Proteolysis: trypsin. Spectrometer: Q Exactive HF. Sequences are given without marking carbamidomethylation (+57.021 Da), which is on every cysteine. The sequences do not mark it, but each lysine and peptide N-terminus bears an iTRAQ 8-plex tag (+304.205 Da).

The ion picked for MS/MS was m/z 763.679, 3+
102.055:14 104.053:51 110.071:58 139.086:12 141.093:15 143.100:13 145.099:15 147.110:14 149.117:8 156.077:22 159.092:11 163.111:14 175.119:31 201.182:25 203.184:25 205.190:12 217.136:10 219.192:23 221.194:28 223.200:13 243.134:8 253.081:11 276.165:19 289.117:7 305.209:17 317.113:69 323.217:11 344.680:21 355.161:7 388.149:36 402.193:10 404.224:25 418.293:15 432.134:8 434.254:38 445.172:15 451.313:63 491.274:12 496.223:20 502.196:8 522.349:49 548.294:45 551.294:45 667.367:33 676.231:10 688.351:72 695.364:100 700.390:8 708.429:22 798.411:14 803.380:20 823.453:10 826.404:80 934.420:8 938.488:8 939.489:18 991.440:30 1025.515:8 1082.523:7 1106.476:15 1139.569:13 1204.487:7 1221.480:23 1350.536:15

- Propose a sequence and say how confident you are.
  EGGFMLEDDGMDHFQTR
Assignment confidence: confident, 99%

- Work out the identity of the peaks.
  b4 at 695.36, b5 at 826.40, y5 at 688.35, imm(H) at 110.07, imm(M) at 104.05, y4 at 551.29, b3 at 548.29, b1 at 434.25, a4 at 667.37, y1 at 175.12, y8 at 991.44, y3 at 404.22, y10 at 1221.48, y5²⁺ at 344.68, y6 at 803.38, y8²⁺ at 496.22, y2 at 276.17, b6 at 939.49, y9 at 1106.48, y11 at 1350.54, a5 at 798.41, imm(E) at 102.06, b2 at 491.27, y6²⁺ at 402.19, y7 at 934.42, LE internal at 243.13

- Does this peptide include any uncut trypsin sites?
  Count: 0.